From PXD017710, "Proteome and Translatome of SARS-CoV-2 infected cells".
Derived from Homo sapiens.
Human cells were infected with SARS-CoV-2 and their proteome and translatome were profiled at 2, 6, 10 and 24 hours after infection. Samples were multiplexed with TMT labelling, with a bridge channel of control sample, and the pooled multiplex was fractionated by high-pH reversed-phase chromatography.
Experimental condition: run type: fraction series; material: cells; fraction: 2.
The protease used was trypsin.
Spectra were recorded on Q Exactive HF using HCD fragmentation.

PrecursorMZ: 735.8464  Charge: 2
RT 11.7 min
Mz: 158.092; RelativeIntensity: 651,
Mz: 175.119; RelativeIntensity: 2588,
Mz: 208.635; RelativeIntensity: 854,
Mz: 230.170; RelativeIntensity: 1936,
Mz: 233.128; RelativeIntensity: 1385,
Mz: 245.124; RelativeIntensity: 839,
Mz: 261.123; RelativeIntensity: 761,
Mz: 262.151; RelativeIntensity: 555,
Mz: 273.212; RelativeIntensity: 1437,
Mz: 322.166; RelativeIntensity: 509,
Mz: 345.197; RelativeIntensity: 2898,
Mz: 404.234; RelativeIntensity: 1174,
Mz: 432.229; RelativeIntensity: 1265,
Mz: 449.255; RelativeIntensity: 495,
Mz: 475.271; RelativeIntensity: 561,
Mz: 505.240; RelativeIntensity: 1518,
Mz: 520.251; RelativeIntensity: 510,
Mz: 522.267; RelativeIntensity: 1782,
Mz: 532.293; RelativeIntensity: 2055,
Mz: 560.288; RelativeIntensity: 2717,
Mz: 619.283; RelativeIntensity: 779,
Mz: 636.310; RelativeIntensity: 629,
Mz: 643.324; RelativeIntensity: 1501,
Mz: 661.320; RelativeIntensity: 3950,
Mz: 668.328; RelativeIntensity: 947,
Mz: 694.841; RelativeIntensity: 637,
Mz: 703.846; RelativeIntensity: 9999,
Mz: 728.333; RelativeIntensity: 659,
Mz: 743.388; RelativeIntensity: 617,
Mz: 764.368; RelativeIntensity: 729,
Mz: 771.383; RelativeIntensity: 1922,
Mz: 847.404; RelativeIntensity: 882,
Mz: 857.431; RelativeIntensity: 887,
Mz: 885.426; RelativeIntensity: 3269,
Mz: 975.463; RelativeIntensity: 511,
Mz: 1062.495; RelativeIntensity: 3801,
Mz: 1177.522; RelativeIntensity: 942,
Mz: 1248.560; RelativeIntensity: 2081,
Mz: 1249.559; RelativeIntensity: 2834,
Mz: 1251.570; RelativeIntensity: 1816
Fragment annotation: 175.119 (y1); 262.151 (y2); 522.267 (y4); 636.310 (y5); 764.368 (y6); 345.197 (b1); 432.229 (b2); 560.288 (b3); 158.092 (y1-17); 245.124 (y2-17); 505.240 (y4-17); 619.283 (y5-17); 847.404 (y7-64); 975.463 (y8-64); 1062.495 (y9-64); 643.324 (b4-64); 771.383 (b5-64); 885.426 (b6-64); 404.234 (a2); 532.293 (a3); 703.846 (parent-64^2); 230.170 (whole tag)
ID: (+229.16)-DSQM(+15.99)QNPYSR
How sure: high
Chemical formula: C57[13C]4H96N17[15N]O22S; Calculated monoisotopic mass: 1469.6772 Da; Precursor error: +0.7 ppm; Explained intensity: 67%; Bond coverage: 8 of 9; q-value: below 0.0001; Species: Homo sapiens; Neutral mass: 1469.678 Da; Order taken from the database: P7-Y8